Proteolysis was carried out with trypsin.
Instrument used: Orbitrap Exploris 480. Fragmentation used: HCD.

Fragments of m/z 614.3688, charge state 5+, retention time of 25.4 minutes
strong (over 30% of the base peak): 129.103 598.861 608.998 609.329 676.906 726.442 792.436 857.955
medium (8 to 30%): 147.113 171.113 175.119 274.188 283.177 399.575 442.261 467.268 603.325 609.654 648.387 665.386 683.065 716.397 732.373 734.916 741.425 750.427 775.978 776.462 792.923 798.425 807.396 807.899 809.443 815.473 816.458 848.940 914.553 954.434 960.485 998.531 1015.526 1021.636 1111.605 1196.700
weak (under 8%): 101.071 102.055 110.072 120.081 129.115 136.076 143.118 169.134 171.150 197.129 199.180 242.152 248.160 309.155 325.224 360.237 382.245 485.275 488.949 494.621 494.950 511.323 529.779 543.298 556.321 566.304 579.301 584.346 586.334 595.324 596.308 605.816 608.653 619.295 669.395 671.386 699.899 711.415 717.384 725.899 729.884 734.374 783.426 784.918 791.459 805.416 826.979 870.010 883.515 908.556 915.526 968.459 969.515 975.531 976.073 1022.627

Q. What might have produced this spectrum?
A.
- IGAGSVVLKPVPPNSTVVGVPGKVVIQDGKR, 99%

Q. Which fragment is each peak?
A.
Imm-Q	101.071
Imm-R	129.115
a2+	143.118
b2+	171.113
y1+	175.119
b3+	242.152
PGK internal	283.177
PPN internal	309.155
KPV internal	325.224
y3+	360.237
VPGK internal	382.245
y11+++	399.575
b6-H2O+	467.268
b6+	485.275
b11++	511.323
b7+	584.346
PPNSTV internal	596.308
y11++	598.861
y5+	603.325
y12++	648.387
b14++	665.386
y13++	676.906
y20+++	683.065
b15-H2O++	699.899
y6+	716.397
y14++	726.442
b16-H2O++	750.427
y15++	775.978
y7+	815.473
y17++	870.010
y8+	914.553
b21-H2O++	976.073
b11+	1021.636
y11+	1196.700

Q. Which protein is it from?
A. Serine acetyltransferase (SAMN02745219_01609, A0A1M6G3C2, Desulfofundulus thermosubterraneus), residues 144 to 174.

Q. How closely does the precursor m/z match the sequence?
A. m/z calculated: 614.3656. Resulting error: +5.2 ppm.

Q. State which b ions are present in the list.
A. b2, b3, b6, b7, b11 and b14.

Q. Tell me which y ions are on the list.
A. y1, y3, y5, y6, y7, y8, y11, y12, y13, y14, y15, y17 and y20.